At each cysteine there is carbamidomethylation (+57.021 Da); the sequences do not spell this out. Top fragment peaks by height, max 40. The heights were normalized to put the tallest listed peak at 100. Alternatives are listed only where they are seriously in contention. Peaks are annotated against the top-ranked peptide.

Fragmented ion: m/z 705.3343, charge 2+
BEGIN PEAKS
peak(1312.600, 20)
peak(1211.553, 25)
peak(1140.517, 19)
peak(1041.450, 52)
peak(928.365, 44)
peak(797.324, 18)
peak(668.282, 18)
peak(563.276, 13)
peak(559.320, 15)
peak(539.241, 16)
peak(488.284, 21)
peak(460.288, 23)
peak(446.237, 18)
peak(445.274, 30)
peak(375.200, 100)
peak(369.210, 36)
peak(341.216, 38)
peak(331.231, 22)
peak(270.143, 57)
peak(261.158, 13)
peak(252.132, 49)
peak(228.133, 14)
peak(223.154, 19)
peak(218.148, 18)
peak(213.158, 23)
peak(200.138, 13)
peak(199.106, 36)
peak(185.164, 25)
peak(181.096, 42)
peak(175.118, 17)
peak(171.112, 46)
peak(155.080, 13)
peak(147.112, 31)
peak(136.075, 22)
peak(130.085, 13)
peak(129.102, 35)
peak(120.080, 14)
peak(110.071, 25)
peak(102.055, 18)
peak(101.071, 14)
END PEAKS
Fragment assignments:
102.06 Imm-E
129.10 y1-H2O
130.09 y1-NH3
136.08 Imm-Y
147.11 y1
171.11 a2
181.10 b2-H2O
185.16 int VI-CO
199.11 b2
213.16 int VI
252.13 b3-H2O
270.14 b3
341.22 a4
369.21 b4
539.24 y4
668.28 y5
797.32 y6
928.37 y7
1041.45 y8
1140.52 y9
1211.55 y10
1312.60 y11
Interpretation: PTAVIMEENYDK
ID confidence: 99%
Modified residues: none; Monoisotopic mass: 1408.6544 Da; Bond coverage: 9 of 11; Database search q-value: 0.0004; Species: Sparus aurata; Neutral mass: 1408.654 Da; Cleavage: one end was not made by the enzyme

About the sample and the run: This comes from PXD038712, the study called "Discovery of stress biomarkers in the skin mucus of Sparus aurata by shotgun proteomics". Origin (species): Sparus aurata. Recorded for this sample: material: skin mucus; treatment: hypoxia. Proteolysis: trypsin. MS used: Q Exactive.